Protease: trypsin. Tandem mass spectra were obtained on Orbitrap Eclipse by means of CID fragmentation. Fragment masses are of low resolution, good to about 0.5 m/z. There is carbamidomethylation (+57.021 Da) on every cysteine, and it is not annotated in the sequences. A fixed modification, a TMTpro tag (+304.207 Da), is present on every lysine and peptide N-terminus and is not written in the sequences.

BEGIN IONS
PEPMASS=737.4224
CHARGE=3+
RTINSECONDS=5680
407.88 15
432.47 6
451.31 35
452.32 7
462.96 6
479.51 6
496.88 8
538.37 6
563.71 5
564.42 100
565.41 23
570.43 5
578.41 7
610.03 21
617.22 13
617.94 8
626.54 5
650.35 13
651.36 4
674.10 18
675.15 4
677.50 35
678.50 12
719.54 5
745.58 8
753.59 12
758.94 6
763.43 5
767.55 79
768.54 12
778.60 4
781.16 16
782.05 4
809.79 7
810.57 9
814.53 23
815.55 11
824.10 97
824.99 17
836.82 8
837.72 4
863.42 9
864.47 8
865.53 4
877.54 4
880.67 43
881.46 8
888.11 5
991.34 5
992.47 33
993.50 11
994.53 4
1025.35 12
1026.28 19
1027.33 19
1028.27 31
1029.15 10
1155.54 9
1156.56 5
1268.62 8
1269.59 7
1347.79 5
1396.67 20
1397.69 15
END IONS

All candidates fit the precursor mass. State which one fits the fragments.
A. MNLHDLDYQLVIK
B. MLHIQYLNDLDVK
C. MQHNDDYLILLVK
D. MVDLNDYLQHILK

D, namely MVDLNDYLQHILK.

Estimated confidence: 99%
Annotation:
m/z 407.88: y4++
m/z 451.31: y1
m/z 452.32: y1 13C
m/z 496.88: b6++
m/z 564.42: y2
m/z 565.41: y2 13C
m/z 578.41: b7++
m/z 610.03: y7++
m/z 650.35: b3
m/z 651.36: b3 13C
m/z 677.50: y3
m/z 678.50: y3 13C
m/z 763.43: b4
m/z 767.55: b10++
m/z 781.16: y10++
m/z 814.53: y4
m/z 815.55: y4 13C
m/z 824.10: b11++
m/z 877.54: b5
m/z 880.67: b12++
m/z 888.11: y12++
m/z 992.47: b6
m/z 993.50: b6 13C
m/z 1155.54: b7
m/z 1156.56: b7 13C
m/z 1268.62: b8
m/z 1269.59: b8 13C
m/z 1396.67: b9
m/z 1397.69: b9 13C